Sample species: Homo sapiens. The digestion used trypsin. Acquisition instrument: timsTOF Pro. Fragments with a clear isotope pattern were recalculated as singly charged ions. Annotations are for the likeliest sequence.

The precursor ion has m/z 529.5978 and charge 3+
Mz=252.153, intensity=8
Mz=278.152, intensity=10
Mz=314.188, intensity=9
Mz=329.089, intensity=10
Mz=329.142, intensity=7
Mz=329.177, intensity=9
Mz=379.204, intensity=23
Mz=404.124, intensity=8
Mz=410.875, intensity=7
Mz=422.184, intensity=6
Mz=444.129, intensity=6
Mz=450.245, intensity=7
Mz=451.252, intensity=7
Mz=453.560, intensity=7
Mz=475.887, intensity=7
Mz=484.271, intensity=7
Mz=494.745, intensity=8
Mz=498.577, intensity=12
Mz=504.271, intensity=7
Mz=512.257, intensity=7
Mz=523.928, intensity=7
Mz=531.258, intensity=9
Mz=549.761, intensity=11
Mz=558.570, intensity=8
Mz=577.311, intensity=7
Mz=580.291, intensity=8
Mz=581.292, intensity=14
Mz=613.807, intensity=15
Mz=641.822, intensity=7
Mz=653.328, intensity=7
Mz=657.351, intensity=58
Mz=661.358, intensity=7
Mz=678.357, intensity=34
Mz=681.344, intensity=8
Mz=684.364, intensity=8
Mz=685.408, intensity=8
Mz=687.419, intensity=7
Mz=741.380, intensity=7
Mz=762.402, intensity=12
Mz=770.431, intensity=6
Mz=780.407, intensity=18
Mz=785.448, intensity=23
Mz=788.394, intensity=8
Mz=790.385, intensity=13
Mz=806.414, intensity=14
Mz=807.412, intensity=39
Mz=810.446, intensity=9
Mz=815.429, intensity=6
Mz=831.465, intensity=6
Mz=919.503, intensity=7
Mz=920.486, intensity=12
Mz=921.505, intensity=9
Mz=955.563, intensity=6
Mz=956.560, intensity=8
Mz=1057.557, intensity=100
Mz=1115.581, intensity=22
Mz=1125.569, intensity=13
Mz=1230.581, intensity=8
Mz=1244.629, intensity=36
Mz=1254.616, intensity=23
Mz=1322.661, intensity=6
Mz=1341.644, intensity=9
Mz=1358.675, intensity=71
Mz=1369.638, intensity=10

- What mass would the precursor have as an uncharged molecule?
  In daltons, 1585.772, from (m/z − 1.00728) × 3.

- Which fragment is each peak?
  y5 657.351 | y5(2+) 329.177 | y6 785.448 | y8 955.563 | y9 1115.581 | y10 1244.629 | y11 1358.675 | y11(3+) 453.560 | y10-H2O(2+) 613.807 | y11-NH3 1341.644 | prec-NH3(3+) 523.928 | int NEC[+57.0215] 404.124

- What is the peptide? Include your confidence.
  DLNEC[+57.0215]GLKPRPC[+57.0215]K, 99%